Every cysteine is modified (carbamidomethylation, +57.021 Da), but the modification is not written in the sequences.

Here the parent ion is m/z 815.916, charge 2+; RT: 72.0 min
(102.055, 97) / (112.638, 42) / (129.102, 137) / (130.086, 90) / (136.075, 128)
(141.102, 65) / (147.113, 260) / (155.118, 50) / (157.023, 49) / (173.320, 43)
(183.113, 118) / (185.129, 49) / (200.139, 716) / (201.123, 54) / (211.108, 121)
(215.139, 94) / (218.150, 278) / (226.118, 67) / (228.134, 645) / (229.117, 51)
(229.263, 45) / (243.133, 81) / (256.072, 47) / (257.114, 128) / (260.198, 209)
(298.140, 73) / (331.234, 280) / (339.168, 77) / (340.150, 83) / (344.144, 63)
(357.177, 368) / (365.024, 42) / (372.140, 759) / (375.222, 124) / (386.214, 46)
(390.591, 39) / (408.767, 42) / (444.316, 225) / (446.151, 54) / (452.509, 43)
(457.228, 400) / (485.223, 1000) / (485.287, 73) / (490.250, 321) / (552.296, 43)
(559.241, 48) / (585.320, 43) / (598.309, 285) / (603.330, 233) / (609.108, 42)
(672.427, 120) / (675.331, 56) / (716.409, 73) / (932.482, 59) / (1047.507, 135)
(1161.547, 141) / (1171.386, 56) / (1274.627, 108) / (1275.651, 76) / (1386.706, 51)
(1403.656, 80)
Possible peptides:
1. NLELNDDTILN(deam)DIK	very strong, 99%
Mods: deamidation on N11
Elemental formula: C69H115N17O28
Monoisotopic mass: 1629.8097 Da
Explained intensity: 52%
Backbone bonds with an ion: 11 of 13
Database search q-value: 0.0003
Protein's organism: Homo sapiens
Measured neutral mass: 1629.817 Da
Stretches of unproven order: N1-L2, D7-T8
Peak assignments: 102.055 -> immonium E; 129.102 -> y1-H2O; 130.086 -> y1-NH3; 147.113 -> y1; 200.139 -> a2; 201.123 -> internal LN(deam)-CO; 211.108 -> b2-NH3; 215.139 -> internal TI; 228.134 -> b2; 229.117 -> internal LN(deam); 243.133 -> internal LE; 260.198 -> y2; 339.168 -> b3-H2O; 340.150 -> b3-NH3; 344.144 -> internal LN(deam)D; 357.177 -> b3; 375.222 -> y3; 446.151 -> internal NDDT; 457.228 -> internal ILN(deam)D; 490.250 -> y4; 585.320 -> y5-H2O; 603.330 -> y5; 716.409 -> y6; 932.482 -> y8; 1047.507 -> y9; 1161.547 -> y10; 1274.627 -> y11; 1403.656 -> y12

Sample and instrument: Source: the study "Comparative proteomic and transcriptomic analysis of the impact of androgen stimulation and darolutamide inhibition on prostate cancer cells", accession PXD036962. Sample species: Homo sapiens. Protein digestion was performed with trypsin. The mass spectrometer used was Q Exactive Plus, with HCD as the fragmentation method.